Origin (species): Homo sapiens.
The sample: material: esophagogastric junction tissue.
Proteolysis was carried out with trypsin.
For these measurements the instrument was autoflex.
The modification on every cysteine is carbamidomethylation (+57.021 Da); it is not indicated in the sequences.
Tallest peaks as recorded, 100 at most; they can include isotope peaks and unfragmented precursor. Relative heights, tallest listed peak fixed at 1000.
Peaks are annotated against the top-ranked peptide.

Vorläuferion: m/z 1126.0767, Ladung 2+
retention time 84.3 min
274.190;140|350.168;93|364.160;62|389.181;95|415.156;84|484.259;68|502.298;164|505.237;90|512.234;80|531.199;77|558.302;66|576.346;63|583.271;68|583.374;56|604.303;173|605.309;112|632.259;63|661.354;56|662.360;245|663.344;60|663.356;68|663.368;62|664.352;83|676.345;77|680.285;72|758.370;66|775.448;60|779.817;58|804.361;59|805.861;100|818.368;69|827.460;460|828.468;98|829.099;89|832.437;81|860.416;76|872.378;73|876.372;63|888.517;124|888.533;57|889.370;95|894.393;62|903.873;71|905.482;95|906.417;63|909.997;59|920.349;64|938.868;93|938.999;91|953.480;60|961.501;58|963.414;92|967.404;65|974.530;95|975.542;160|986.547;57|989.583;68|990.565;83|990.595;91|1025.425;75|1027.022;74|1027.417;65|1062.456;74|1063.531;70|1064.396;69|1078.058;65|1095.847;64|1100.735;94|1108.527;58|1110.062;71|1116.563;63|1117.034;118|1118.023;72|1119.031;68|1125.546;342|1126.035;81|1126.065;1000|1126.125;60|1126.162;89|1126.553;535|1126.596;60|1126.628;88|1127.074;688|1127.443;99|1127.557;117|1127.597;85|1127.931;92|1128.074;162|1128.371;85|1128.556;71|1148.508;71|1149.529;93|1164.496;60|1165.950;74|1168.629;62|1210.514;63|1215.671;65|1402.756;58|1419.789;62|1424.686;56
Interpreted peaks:
662.360,y6
775.448,y7
888.533,y8
989.583,y9
505.237,b5
604.303,b6
906.417,b9
558.302,y5-NH3
605.309,b6 isotope
663.368,y6 isotope
Candidate peptides:
- SFAQAVACAEAGVTLISPFVGR (prob. 0.75)
Observed mass: 2250.139 Da